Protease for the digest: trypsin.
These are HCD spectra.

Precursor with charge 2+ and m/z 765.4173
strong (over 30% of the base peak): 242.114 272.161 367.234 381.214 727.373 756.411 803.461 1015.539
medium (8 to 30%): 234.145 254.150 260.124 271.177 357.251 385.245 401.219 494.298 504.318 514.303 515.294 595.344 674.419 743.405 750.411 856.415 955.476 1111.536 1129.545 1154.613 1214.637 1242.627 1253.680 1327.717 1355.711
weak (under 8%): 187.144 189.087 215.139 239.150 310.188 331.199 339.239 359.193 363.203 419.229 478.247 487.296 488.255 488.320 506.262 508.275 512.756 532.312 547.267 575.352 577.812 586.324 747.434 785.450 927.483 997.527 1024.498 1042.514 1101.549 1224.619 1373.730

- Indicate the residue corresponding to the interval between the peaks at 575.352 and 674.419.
  Difference 99.067, in line with valine (V) (residue mass 99.068).

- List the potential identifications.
  1. STAVRPDEVSSILR, 99%

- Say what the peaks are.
  488.320: y4, 575.352: y5, 674.419: y6, 803.461: y7, 1015.539: y9, 508.275: y9 2+, 586.324: y10 2+, 189.087: b2, 260.124: b3, 359.193: b4, 515.294: b5, 727.373: b7, 856.415: b8, 955.476: b9, 478.247: b9 2+, 1042.514: b10, 1129.545: b11, 1242.627: b12, 1355.711: b13, 271.177: y2-NH3, 785.450: y7-H2O, 997.527: y9-H2O, 1154.613: y10-NH3, 577.812: y10-NH3 2+, 1253.680: y11-NH3, 242.114: b3-H2O, 1024.498: b10-H2O, 512.756: b10-H2O 2+, 1111.536: b11-H2O, 1224.619: b12-H2O, 331.199: a4, 487.296: a5, 927.483: a9, 1101.549: a11, 1214.637: a12, 1327.717: a13, 756.411: p-H2O 2+, 254.150: internal TAV-H2O, 272.161: internal TAV